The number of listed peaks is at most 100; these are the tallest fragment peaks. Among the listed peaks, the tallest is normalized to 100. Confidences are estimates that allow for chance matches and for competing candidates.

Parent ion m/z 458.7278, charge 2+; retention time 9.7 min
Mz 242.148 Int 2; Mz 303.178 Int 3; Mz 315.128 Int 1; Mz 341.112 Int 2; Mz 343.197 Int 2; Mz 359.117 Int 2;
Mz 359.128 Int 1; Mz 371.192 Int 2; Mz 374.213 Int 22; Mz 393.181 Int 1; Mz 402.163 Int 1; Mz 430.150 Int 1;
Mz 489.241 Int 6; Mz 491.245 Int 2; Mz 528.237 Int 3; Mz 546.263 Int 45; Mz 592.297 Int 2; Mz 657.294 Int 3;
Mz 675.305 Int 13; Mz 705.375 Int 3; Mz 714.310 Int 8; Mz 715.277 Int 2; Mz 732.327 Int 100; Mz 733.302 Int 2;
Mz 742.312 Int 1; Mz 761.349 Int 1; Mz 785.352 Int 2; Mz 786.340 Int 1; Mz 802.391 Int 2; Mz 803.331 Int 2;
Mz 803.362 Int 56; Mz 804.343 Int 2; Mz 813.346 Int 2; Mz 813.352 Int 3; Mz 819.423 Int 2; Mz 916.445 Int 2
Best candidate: LAGEGDAGAR
Certainty: very strong
Elemental formula: C36H61N13O15 | Intensity explained: 89% | From protein: Chaperone protein DnaJ (dnaJ, P22305) | Species: Caulobacter vibrioides | Measured neutral mass: 915.441 Da | Order not fixed by the main ion series: G8-R10
Marked peaks:
* 242.15 = b3+
* 303.18 = y3+
* 315.13 = int(AGEG)
* 343.20 = a4+
* 359.12 = int(GEGD)
* 371.19 = b4+
* 374.21 = y4+
* 393.18 = y9-H2O++
* 489.24 = y5+
* 546.26 = y6+
* 657.29 = y7-H2O+
* 675.31 = y7+
* 714.31 = y8-H2O+
* 732.33 = y8+
* 785.35 = y9-H2O+
* 786.34 = y9-NH3+
* 803.36 = y9+
* 916.45 = precursor+

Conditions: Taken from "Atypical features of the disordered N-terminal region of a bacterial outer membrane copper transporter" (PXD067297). Source organism: Caulobacter vibrioides NA1000. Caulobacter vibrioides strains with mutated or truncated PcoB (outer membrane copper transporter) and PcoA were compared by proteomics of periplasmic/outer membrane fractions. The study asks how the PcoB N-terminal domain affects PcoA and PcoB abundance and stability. The digesting enzyme was trypsin. The mass spectrometer was timsTOF Pro.